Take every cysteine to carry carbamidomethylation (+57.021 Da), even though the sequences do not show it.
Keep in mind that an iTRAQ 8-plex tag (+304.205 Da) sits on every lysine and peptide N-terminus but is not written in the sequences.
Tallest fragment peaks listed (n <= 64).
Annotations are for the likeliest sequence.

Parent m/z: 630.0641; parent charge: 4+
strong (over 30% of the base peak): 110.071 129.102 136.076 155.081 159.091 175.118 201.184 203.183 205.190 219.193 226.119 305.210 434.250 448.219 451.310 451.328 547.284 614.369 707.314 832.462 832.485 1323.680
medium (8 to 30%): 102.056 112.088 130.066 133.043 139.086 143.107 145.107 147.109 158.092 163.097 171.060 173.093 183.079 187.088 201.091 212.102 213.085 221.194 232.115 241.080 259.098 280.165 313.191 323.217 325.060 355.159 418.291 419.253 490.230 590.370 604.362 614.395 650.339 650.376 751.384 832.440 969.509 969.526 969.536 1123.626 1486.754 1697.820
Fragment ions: 175.12: y1 | 448.22: y4 | 547.28: y5 | 707.31: y6 | 434.25: b1 | 604.36: b3 | 832.46: b5 | 969.53: b6 | 1123.63: b8 | 1323.68: b10 | 1486.75: b11 | 1697.82: b13 | 158.09: y1-NH3 | 226.12: internal PGA | 355.16: internal PGAE | 102.06: immonium E | 110.07: immonium H | 112.09: immonium R-NH3 | 133.04: immonium C(cam) | 136.08: immonium Y | 305.21: cleaved tag
ID: ELGLDHPGAEYPNICVGTDR
Assignment confidence: 0.99
Modified residues: only the fixed ones
Share of listed intensity explained: 40%
Bond coverage: 12 of 19
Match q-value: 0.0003
Protein match: Uridine phosphorylase 1 (UPP1, A0ABI7XSI2)

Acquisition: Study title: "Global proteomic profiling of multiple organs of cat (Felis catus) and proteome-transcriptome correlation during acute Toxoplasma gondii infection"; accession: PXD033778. The specimen is from Felis catus. Tissue lysed in urea/thiourea, trypsin digestion, 8-plex iTRAQ labelling, SCX into 20 fractions, nanoLC on C18, TripleTOF 5600 data-dependent acquisition. Sample conditions: time: 7 days post-infection. Proteins were subjected to digestion with trypsin. Mass spectrometer: TripleTOF 5600.